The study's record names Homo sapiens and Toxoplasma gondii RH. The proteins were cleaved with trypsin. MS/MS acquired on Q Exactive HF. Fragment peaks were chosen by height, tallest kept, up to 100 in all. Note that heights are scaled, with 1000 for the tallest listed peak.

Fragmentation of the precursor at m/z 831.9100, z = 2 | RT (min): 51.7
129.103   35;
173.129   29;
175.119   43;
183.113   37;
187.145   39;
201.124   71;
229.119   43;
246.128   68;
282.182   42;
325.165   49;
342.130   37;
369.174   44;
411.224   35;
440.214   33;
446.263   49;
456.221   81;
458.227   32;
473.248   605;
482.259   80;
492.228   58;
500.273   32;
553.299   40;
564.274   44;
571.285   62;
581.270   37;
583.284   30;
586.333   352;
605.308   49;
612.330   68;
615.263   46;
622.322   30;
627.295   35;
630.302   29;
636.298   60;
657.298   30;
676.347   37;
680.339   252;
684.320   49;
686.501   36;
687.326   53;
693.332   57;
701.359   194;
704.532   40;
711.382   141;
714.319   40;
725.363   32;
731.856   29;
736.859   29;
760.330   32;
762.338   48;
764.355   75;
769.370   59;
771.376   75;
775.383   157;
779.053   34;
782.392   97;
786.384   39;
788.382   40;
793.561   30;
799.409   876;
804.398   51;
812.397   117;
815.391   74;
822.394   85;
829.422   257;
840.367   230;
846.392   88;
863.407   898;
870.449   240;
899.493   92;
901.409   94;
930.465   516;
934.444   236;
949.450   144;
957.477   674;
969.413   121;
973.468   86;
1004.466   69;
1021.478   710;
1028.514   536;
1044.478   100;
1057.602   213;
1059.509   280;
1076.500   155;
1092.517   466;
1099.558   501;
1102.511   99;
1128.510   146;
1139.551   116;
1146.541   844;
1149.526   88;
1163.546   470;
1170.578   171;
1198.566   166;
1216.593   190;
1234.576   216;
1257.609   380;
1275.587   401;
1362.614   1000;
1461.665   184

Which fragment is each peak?
175.119 [y1]; 581.270 [y5]; 863.407 [y8]; 934.444 [y9]; 1021.478 [y10]; 1092.517 [y11]; 1163.546 [y12]; 229.119 [b2]; 500.273 [b5]; 799.409 [y8-CH4SO]; 870.449 [y9-CH4SO]; 957.477 [y10-CH4SO]; 1028.514 [y11-CH4SO]; 1099.558 [y12-CH4SO]; 411.224 [b4-H2O]; 482.259 [b5-H2O]; 553.299 [b6-H2O]; 201.124 [a2]

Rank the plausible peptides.
EVLSAAASAPGQSAM[Oxidation]TR [99%]
Likely co-fragmented peptide: VTVSESETQDIPNSR (2+), giving 473.248 [y4]; 586.333 [y5]; 701.359 [y6]; 829.422 [y7]; 930.465 [y8]; 1059.509 [y9]; 1146.541 [y10]; 1275.587 [y11]; 1362.614 [y12]